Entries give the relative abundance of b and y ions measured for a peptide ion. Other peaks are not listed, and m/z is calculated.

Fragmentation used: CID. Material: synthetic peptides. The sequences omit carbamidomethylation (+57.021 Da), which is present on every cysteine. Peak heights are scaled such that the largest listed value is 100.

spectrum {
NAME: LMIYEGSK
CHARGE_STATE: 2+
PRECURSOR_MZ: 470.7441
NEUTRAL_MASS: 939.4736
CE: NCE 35
# m/z,I,Annotation
147.113,0.2,y(1)
210.608,0.1,y(4)++
234.145,0.2,y(2)
245.132,26.9,b(2)
291.166,1.5,y(3)
292.140,0.1,y(5)++
348.682,2.1,y(6)++
358.216,4.8,b(3)
414.202,1.3,y(7)++
420.209,2.2,y(4)
521.279,0.5,b(4)
583.272,21.3,y(5)
650.322,0.8,b(5)
696.356,100.0,y(6)
707.343,0.2,b(6)
794.375,0.4,b(7)
827.397,6.2,y(7)
}

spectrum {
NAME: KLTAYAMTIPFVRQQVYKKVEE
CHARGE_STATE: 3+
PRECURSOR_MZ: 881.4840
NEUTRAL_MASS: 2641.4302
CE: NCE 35
# m/z,I,Annotation
252.637,0.1,y(4)++
277.103,0.7,y(2)
289.171,0.1,b(5)++
343.234,2.2,b(3)
376.171,1.2,y(3)
390.210,1.3,b(7)++
398.216,0.8,y(6)++
414.271,4.6,b(4)
497.276,1.5,b(9)++
504.266,12.5,y(4)
577.334,8.4,b(5)
619.336,1.5,b(11)++
632.361,6.2,y(5)
648.372,9.2,b(6)
653.859,2.0,y(10)++
703.394,3.4,y(11)++
746.921,5.5,b(13)++
779.412,11.7,b(7)
795.425,11.6,y(6)
810.950,7.6,b(14)++
825.454,59.6,y(13)++
894.493,2.0,y(7)
924.514,17.0,b(16)++
932.520,34.9,y(15)++
993.544,16.1,b(9)
998.040,40.1,y(16)++
1006.045,12.7,b(17)++
1022.552,1.7,y(8)
1033.559,66.4,y(17)++
1070.093,15.6,b(18)++
1090.597,1.6,b(10)
1115.090,57.4,y(18)++
1134.140,11.2,b(19)++
1150.609,33.2,y(19)++
1150.610,33.2,y(9)
1183.674,15.4,b(20)++
1201.133,100.0,y(20)++
1237.665,1.1,b(11)
1248.196,3.4,b(21)++
1257.675,45.0,y(21)++
1306.711,2.5,y(10)
1336.733,1.9,b(12)
1405.780,0.8,y(11)
1492.834,1.0,b(13)
1552.848,0.3,y(12)
1620.893,0.6,b(14)
1649.901,4.1,y(13)
1748.952,0.1,b(15)
1762.985,0.3,y(14)
1848.020,0.1,b(16)
1995.073,0.2,y(16)
}

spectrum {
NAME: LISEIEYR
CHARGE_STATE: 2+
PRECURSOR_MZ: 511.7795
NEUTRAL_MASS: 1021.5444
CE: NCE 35
# m/z,I,Annotation
175.119,0.5,y(1)
227.175,19.4,b(2)
290.658,0.1,y(4)++
314.207,2.1,b(3)
338.182,5.0,y(2)
355.179,0.1,y(5)++
398.695,2.4,y(6)++
443.250,4.1,b(4)
455.237,1.2,y(7)++
467.225,7.7,y(3)
556.334,3.7,b(5)
580.309,8.7,y(4)
685.377,2.6,b(6)
709.352,4.7,y(5)
796.384,100.0,y(6)
848.440,0.7,b(7)
909.468,1.5,y(7)
}

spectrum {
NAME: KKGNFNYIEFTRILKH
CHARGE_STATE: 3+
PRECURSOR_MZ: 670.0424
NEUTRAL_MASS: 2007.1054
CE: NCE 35
# m/z,I,Annotation
199.132,0.1,y(3)++
257.197,0.7,b(2)
284.172,0.9,y(2)
288.169,0.2,b(5)++
314.219,0.3,b(3)
345.190,0.4,b(6)++
384.248,0.6,y(6)++
397.256,0.6,y(3)
428.262,0.6,b(4)
483.264,0.4,b(8)++
510.340,0.4,y(4)
522.303,0.8,y(8)++
547.785,1.4,b(9)++
575.330,0.3,b(5)
578.846,0.6,y(9)++
621.319,4.4,b(10)++
666.441,0.3,y(5)
689.373,0.8,b(6)
749.894,1.6,b(12)++
767.489,1.2,y(6)
806.436,3.4,b(13)++
847.954,1.0,y(13)++
852.436,1.0,b(7)
862.978,22.8,b(14)++
876.465,12.6,y(14)++
914.557,1.0,y(7)
927.025,100.0,b(15)++
940.513,13.5,y(15)++
965.520,0.3,b(8)
1043.600,1.1,y(8)
1094.563,1.0,b(9)
1156.684,0.1,y(9)
1241.631,0.1,b(10)
1319.747,0.1,y(10)
1342.679,0.1,b(11)
1724.948,0.1,b(14)
}

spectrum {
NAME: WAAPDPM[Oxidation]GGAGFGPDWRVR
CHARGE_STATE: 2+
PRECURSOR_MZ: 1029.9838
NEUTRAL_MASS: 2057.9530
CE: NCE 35
# m/z,I,Annotation
329.161,0.6,b(3)
426.214,0.3,b(4)
430.288,0.5,y(3)
541.241,1.7,b(5)
545.283,0.4,y(9)++
609.312,1.2,y(11)++
616.368,31.2,y(4)
637.823,2.2,y(12)++
638.293,2.2,b(6)
711.341,0.2,y(13)++
731.395,0.7,y(5)
759.867,100.0,y(14)++
785.329,2.0,b(7)
817.381,1.2,y(15)++
828.448,1.4,y(6)
842.350,1.3,b(8)
885.469,1.8,y(7)
893.394,0.7,b(17)++
899.372,2.8,b(9)
901.426,2.7,y(17)++
942.928,2.8,b(18)++
970.409,2.9,b(10)
1032.537,0.2,y(8)
1089.559,1.4,y(9)
1160.596,0.6,y(10)
1174.499,2.2,b(12)
1217.617,0.9,y(11)
1231.520,0.7,b(13)
1274.639,1.7,y(12)
1328.573,0.5,b(14)
1421.674,0.2,y(13)
1443.600,14.3,b(15)
1518.727,0.9,y(14)
1629.679,0.3,b(16)
1633.754,0.3,y(15)
1872.881,0.1,y(18)
1884.849,1.5,b(18)
}

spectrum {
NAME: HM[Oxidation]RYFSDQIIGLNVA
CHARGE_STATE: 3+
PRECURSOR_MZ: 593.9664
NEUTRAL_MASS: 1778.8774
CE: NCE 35
# m/z,I,Annotation
189.123,1.4,y(2)
221.105,0.7,b(3)++
285.102,2.0,b(2)
302.637,0.4,b(4)++
303.166,5.6,y(3)
376.171,0.6,b(5)++
416.250,0.6,y(4)
441.203,0.1,b(3)
473.272,6.1,y(5)
477.200,2.1,b(7)++
541.230,5.4,b(8)++
586.356,3.3,y(6)
597.772,2.0,b(9)++
604.266,0.4,b(4)
654.314,27.7,b(10)++
682.824,14.2,b(11)++
699.440,0.6,y(7)
739.366,72.1,b(12)++
748.399,0.4,y(13)++
751.334,3.8,b(5)
796.388,100.0,b(13)++
821.917,0.2,y(14)++
838.366,1.0,b(6)
845.922,15.2,b(14)++
942.525,0.3,y(9)
953.393,0.5,b(7)
1029.557,0.1,y(10)
1081.452,0.1,b(8)
1194.536,0.1,b(9)
1307.620,0.1,b(10)
1364.642,0.1,b(11)
}

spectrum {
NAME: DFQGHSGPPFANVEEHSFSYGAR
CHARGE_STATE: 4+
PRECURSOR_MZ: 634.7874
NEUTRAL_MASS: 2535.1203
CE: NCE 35
# m/z,I,Annotation
175.119,0.1,y(1)
246.156,0.9,y(2)
263.103,6.8,b(2)
277.140,1.6,y(5)++
293.124,1.0,b(5)++
303.178,3.7,y(3)
308.816,2.1,y(8)+++
350.674,0.4,y(6)++
365.151,3.6,b(7)++
391.161,5.2,b(3)
394.190,1.4,y(7)++
413.678,31.3,b(8)++
448.183,4.6,b(4)
462.204,15.1,b(9)++
462.720,15.1,y(8)++
466.241,7.1,y(4)
489.560,7.1,y(13)+++
527.241,15.7,y(9)++
535.738,15.7,b(10)++
553.273,13.6,y(5)
570.934,23.0,y(15)+++
571.257,23.0,b(11)++
583.925,7.0,b(16)+++
585.242,9.3,b(5)
591.762,26.7,y(10)++
603.285,39.1,y(16)+++
612.936,12.4,b(17)+++
622.292,12.4,y(17)+++
628.278,1.3,b(12)++
641.297,15.8,y(11)++
651.303,5.1,y(18)+++
672.274,4.3,b(6)
677.812,15.2,b(13)++
696.989,7.0,y(19)+++
698.318,69.0,y(12)++
700.341,12.7,y(6)
729.295,25.4,b(7)
733.837,66.7,y(13)++
742.334,10.0,b(14)++
745.324,5.6,b(20)+++
764.331,9.1,b(21)+++
787.373,7.7,y(7)
806.855,5.6,b(15)++
807.371,39.3,y(14)++
807.705,39.3,y(22)+++
826.348,6.7,b(8)
855.897,100.0,y(15)++
875.384,3.4,b(16)++
904.424,4.1,y(16)++
918.900,2.1,b(17)++
923.401,1.6,b(9)
924.432,2.8,y(8)
976.450,3.6,y(18)++
992.435,3.2,b(18)++
1035.951,1.5,b(19)++
1053.475,1.4,y(9)
1070.469,3.3,b(10)
1073.490,0.9,y(20)++
1117.482,0.2,b(20)++
1137.520,0.1,y(21)++
1141.506,2.0,b(11)
1181.512,0.2,b(22)++
1182.517,0.6,y(10)
1255.549,0.2,b(12)
1612.703,0.1,b(15)
}

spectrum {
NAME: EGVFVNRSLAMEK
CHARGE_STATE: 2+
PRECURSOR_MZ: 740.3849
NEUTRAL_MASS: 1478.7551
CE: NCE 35
# m/z,I,Annotation
276.155,7.7,y(2)
286.140,4.3,b(3)
407.196,17.5,y(3)
433.208,2.4,b(4)
445.230,2.0,b(8)++
478.233,16.6,y(4)
524.284,6.5,y(9)++
532.277,2.2,b(5)
537.291,5.8,b(10)++
591.317,7.3,y(5)
597.819,31.2,y(10)++
646.320,8.7,b(6)
647.353,15.2,y(11)++
667.332,10.5,b(12)++
675.864,100.0,y(12)++
678.349,10.5,y(6)
802.421,11.0,b(7)
834.450,9.1,y(7)
889.453,7.2,b(8)
948.493,24.6,y(8)
1002.537,25.7,b(9)
1047.562,11.8,y(9)
1073.574,32.6,b(10)
1194.630,13.6,y(10)
1204.614,42.3,b(11)
1293.698,0.5,y(11)
1333.657,32.6,b(12)
1350.720,2.6,y(12)
}